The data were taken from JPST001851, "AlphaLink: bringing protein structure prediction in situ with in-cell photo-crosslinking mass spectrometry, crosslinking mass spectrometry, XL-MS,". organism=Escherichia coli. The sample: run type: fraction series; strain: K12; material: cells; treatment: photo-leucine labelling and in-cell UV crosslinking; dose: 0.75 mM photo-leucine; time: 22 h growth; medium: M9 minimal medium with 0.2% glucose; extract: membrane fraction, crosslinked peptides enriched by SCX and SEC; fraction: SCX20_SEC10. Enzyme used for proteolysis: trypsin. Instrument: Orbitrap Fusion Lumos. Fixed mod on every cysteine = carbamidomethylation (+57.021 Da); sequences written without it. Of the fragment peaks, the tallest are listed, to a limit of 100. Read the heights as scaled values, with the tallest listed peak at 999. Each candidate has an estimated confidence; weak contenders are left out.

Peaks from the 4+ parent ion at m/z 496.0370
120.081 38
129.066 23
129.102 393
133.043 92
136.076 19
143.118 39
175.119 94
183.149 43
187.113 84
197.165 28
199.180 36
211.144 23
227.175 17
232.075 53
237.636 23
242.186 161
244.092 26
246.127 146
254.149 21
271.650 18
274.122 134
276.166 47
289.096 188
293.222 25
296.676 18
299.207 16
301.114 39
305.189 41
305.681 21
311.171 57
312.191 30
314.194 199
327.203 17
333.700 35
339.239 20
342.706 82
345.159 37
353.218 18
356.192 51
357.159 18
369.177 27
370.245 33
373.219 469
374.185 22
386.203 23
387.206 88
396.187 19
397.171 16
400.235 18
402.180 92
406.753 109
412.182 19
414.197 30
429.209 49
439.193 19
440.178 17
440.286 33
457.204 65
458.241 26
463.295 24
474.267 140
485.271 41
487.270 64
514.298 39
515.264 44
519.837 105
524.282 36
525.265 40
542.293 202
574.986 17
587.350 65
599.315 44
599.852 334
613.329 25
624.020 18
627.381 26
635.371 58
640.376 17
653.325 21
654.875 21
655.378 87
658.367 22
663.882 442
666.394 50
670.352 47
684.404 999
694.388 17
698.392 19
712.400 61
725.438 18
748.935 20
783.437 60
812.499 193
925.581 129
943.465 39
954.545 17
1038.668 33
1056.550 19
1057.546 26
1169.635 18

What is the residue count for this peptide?
The peptide has 18 residues.

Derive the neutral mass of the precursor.
The expression (m/z − 1.00728) × 4 evaluates to 1980.119 Da.

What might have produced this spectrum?
LKQDGIGACLLKPLTPTR, 95%

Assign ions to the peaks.
internal GA = 129.066 | immonium C(cam) = 133.043 | y1 = 175.119 | internal PL-CO = 183.149 | y3 2+ = 187.113 | internal LL-CO = 199.180 | internal PL = 211.144 | internal LL = 227.175 | internal AC = 232.075 | y4 2+ = 237.636 | b2 = 242.186 | internal QD = 244.092 | internal CL-CO = 246.127 | b5 2+ = 271.650 | internal CL = 274.122 | y2 = 276.166 | internal GAC = 289.096 | internal QDG = 301.114 | internal PLT = 312.191 | y6-H2O 2+ = 333.700 | internal LKP = 339.239 | y6 2+ = 342.706 | internal ACL = 345.159 | b3-NH3 = 353.218 | y3-NH3 = 356.192 | b3 = 370.245 | y3 = 373.219 | internal CLL = 387.206 | y10 3+ = 400.235 | internal IGAC = 402.180 | y7 2+ = 406.753 | internal QDGI = 414.197 | internal KQDG = 429.209 | internal KPLT = 440.286 | internal ACLL = 458.241 | y8 2+ = 463.295 | y4 = 474.267 | b4 = 485.271 | a5 = 514.298 | y9 2+ = 519.837 | b5-H2O = 524.282 | b5-NH3 = 525.265 | b5 = 542.293 | y5 = 587.350 | y10 2+ = 599.852 | a6 = 627.381 | y11 2+ = 635.371 | y12-H2O 2+ = 654.875 | b6 = 655.378 | y12 2+ = 663.882 | y6-H2O = 666.394 | y6 = 684.404 | b7-H2O = 694.388 | b7 = 712.400 | y14 2+ = 748.935 | b8 = 783.437 | y7 = 812.499 | y8 = 925.581 | b9 = 943.465 | y9 = 1038.668 | b10 = 1056.550 | b11 = 1169.635